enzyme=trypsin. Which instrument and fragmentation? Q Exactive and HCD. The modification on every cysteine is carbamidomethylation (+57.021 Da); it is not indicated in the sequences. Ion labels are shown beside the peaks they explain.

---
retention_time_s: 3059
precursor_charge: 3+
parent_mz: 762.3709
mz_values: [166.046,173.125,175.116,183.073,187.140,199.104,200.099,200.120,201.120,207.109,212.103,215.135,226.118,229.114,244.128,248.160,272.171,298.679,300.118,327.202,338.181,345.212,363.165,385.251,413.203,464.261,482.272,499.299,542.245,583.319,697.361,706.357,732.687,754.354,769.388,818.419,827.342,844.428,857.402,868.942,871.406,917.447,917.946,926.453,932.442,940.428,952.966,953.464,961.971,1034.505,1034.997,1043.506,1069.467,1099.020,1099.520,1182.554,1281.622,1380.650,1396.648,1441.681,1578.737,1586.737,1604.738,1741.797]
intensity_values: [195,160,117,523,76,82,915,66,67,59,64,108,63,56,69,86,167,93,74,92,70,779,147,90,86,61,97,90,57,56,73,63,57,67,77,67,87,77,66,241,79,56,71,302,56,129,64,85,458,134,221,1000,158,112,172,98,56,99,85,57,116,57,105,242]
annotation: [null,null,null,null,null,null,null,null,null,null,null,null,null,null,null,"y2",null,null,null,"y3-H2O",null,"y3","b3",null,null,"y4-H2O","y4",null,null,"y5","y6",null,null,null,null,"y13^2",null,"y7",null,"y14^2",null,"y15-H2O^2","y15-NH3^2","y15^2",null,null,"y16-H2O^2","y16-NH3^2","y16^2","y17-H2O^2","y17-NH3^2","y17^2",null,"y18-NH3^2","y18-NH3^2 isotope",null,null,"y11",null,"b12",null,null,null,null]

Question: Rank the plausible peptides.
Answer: AQYADTVRPEFYFNTHPTK, probability 0.99

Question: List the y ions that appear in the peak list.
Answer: y2, y3, y4, y5, y6, y7, y11, y13, y14, y15, y16 and y17.

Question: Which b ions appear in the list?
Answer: b3 and b12.